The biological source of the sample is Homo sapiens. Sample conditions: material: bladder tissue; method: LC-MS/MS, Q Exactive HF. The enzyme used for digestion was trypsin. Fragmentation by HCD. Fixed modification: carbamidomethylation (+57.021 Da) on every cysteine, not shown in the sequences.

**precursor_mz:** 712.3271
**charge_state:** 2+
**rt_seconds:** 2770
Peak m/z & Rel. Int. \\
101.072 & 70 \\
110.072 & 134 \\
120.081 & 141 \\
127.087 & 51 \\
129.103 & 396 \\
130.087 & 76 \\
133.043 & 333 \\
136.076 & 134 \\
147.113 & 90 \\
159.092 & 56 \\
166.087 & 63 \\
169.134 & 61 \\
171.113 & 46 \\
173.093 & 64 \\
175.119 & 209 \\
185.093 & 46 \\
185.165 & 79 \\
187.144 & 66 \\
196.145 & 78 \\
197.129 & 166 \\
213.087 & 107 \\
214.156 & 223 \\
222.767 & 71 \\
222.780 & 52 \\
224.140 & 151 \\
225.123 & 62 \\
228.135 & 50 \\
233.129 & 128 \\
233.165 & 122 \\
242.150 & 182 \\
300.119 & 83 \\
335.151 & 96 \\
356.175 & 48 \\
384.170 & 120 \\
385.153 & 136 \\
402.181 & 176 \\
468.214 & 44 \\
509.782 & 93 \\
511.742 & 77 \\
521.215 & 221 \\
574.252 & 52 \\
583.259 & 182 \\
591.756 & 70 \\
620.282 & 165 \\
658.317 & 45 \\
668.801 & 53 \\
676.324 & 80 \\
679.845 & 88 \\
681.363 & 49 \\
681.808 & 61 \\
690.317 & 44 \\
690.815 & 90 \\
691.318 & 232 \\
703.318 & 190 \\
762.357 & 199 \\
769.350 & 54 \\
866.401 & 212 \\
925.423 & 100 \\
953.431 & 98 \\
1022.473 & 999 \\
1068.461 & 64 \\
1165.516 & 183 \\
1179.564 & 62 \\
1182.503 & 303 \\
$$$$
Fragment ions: 175.12 (y1), 335.15 (y2), 521.22 (y4), 620.28 (y5), 691.32 (y6), 762.36 (y7), 925.42 (y8), 1022.47 (y9), 511.74 (y9²⁺), 1182.50 (y10), 591.76 (y10²⁺), 242.15 (b2), 402.18 (b3), 224.14 (b2-H2O), 225.12 (b2-NH3), 384.17 (b3-H2O), 385.15 (b3-NH3), 101.07 (a1), 214.16 (a2), 703.32 (parent-H2O²⁺), 171.11 (internal-AV), 228.14 (internal-AVG), 133.04 (imm C(cam)), 136.08 (imm Y)
Proposed peptides:
* QLCPYAAVGECR | 0.70
* QLCPYAAVGQ(deam)CR | 0.20
The evidence is split between these peptides.